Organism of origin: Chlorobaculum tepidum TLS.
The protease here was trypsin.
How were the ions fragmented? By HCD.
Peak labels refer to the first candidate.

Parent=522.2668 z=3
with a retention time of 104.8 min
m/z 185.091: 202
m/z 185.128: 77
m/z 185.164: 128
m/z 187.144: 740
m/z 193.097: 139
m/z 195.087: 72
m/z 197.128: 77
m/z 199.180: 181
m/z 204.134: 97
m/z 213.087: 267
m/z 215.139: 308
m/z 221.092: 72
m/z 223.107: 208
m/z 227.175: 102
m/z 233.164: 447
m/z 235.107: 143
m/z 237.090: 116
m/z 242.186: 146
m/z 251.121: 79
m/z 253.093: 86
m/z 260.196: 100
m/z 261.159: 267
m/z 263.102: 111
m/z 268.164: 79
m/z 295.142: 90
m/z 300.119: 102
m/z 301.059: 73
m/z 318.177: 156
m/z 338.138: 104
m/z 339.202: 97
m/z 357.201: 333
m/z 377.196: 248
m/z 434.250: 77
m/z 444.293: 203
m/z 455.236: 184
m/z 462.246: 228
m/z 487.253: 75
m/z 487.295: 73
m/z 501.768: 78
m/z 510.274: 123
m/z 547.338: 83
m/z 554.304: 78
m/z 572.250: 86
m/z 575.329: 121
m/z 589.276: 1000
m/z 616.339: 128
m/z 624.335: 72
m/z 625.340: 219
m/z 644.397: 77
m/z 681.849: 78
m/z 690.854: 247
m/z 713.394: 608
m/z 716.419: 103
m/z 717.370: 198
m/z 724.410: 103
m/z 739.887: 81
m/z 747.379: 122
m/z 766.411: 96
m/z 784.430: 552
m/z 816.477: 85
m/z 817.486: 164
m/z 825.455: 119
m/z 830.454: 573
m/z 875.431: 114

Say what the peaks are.
204.134 (y2 +GK) | 318.177 (y3 +N) | 455.236 (y4 +H) | 554.304 (y5 +V) | 625.340 (y6 +A) | 724.410 (y7 +V) | 825.455 (y8 +T) | 510.274 (y10++ +GH) | 690.854 (y13++ +DFV) | 185.091 (b2 +SP) | 300.119 (b3 +D) | 624.335 (y12-H2O++) | 681.849 (y13-H2O++)

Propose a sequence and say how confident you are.
SPDFVGHTVAVHNGK
P(correct): 0.99
Next best: none found

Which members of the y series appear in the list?
y2, y3, y4, y5, y6, y7, y8, y10 and y13.

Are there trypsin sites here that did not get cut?
None were missed.